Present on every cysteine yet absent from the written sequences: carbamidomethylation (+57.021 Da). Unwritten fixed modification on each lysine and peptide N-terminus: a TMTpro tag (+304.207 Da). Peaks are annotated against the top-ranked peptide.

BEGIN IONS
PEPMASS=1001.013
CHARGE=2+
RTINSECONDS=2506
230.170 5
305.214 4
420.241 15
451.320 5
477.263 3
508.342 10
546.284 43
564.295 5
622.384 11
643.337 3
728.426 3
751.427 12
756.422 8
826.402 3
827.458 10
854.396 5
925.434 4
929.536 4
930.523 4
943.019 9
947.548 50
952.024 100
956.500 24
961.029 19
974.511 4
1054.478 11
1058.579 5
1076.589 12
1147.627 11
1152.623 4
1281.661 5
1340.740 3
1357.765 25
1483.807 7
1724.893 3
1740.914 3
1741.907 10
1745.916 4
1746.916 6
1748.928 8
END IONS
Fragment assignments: 451.320 is y(1) +K | 508.342 is y(2) +G | 622.384 is y(3) +N | 751.427 is y(4) +E | 947.548 is y(6) +PV | 1076.589 is y(7) +E | 1147.627 is y(8) +A | 1357.765 is y(10) +PL | 420.241 is b(1) +D | 477.263 is b(2) +G | 854.396 is b(5) +S(+79.97)PL | 925.434 is b(6) +A | 1054.478 is b(7) +E | 929.536 is y(6)-H2O | 930.523 is y(6)-NH3 | 1058.579 is y(7)-H2O | 1340.740 is y(10)-NH3 | 1483.807 is y(12)-H3PO4 | 546.284 is b(3)-H3PO4 | 643.337 is b(4)-H3PO4 | 756.422 is b(5)-H3PO4 | 827.458 is b(6)-H3PO4 | 956.500 is b(7)-H3PO4 | 1152.623 is b(9)-H3PO4 | 1281.661 is b(10)-H3PO4 | 826.402 is a(5) | 952.024 is precursor-H3PO4++ | 305.214 is tag ion
Suggested sequence: DGS(+79.97)PLAEPVENGK
Confidence: 0.99
PTMs: phosphorylation on S3; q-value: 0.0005; Species: Homo sapiens; Precursor neutral mass: 2000.011 Da

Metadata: The analysed material came from Homo sapiens. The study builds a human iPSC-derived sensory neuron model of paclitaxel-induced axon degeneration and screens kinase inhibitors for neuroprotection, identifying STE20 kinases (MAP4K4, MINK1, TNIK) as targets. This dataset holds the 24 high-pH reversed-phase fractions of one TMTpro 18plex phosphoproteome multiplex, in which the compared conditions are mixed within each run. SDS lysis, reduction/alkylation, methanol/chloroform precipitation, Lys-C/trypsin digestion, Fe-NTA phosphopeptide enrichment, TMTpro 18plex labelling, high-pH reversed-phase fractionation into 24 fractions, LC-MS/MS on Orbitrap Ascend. Proteins were digested with trypsin. Note that the data were acquired on Orbitrap Ascend with HCD fragmentation.